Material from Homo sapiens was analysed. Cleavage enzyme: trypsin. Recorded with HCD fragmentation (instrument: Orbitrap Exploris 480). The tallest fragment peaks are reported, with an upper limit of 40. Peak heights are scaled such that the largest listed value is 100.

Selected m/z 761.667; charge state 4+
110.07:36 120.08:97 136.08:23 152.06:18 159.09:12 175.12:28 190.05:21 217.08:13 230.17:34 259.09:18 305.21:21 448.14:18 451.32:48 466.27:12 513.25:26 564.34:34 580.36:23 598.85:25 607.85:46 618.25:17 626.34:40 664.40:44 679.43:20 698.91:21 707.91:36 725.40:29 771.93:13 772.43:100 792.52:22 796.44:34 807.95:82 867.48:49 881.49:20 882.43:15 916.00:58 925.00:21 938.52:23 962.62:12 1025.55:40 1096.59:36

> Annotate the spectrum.
175.12: y1 | 513.25: y4 | 626.34: y5 | 725.40: y6 | 796.44: y7 | 867.48: y8 | 938.52: y9 | 1025.55: y10 | 1096.59: y11 | 564.34: b4++ | 607.85: b5++ | 664.40: b6++ | 707.91: b7++ | 772.43: b8++ | 807.95: b9++ | 881.49: b10++ | 925.00: b11++ | 598.85: b5-H2O++ | 698.91: b7-H2O++ | 916.00: b11-H2O++ | 217.08: int ES | 110.07: imm(H) | 120.08: imm(F) | 305.21: intact tag

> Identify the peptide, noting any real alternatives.
(+304.21)-K(+304.21)NFESLSEAFSVASAAAVLSHNR, probability 0.99

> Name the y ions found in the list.
y1, y4, y5, y6, y7, y8, y9, y10 and y11.

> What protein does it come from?
Dolichyl-diphosphooligosaccharide--protein glycosyltransferase subunit 2 (RPN2, P04844), residues 244 to 266.